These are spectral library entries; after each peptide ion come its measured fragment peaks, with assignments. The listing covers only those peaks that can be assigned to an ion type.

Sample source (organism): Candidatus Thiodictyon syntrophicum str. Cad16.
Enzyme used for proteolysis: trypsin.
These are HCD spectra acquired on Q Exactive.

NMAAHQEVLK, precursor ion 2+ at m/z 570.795
129.1023 33 y1-H2O
130.0865 20 y1-NH3
147.1127 54 y1
218.0957 93 a2
229.0640 9 b2-NH3
246.0907 100 b2
260.1967 35 y2
300.1009 17 b3-NH3
317.1277 53 b3
359.2663 16 y3
377.2167 22 y6 2+
412.7354 21 y7 2+
448.2539 34 y8 2+
466.2060 15 int AHQE
488.3088 10 y4
494.2376 10 int HQEV
513.7745 23 y9 2+
562.2825 18 prec-NH3 2+
599.3422 9 y5-NH3
616.3652 31 y5
753.4256 59 y6
782.3238 26 b7
824.4636 50 y7
881.3934 36 b8
895.4988 91 y8
Estimated confidence: 0.99

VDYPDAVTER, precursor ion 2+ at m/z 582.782
136.0759 79 imm. Y
175.1188 6 y1
187.1079 7 a2
213.0881 6 int PD
215.1026 11 b2
383.1944 7 int PDAV
394.2008 37 y7 2+
405.2086 7 y3
575.3133 11 y5
690.3428 33 y6
787.3958 100 y7
950.4561 7 y8
1065.4879 8 y9
Estimated confidence: 0.99

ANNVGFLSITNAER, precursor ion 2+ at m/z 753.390
120.0807 23 imm. F
175.1191 9 y1
186.0874 26 b2
233.1657 18 int FL-CO
261.1583 14 int FL
300.1292 25 b3
590.2875 12 y5
790.4043 54 y7
903.4874 15 y8
1050.5621 21 y9
1107.5786 100 y10
1206.6522 14 y11
Estimated confidence: 0.99

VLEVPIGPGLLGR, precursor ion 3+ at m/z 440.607
155.0814 12 int GP
175.1190 7 y1
183.1492 35 int PI-CO
185.1652 36 a2
211.1440 11 int PI
212.1023 10 int GPG
213.1598 37 b2
232.1400 13 y2
268.1650 12 int PIG
306.6948 34 y6 2+
342.2019 20 b3
345.2242 36 y3
458.3081 10 y4
515.3314 100 y5
612.3832 47 y6
669.4031 88 y7
879.5396 12 y9
Estimated confidence: 0.99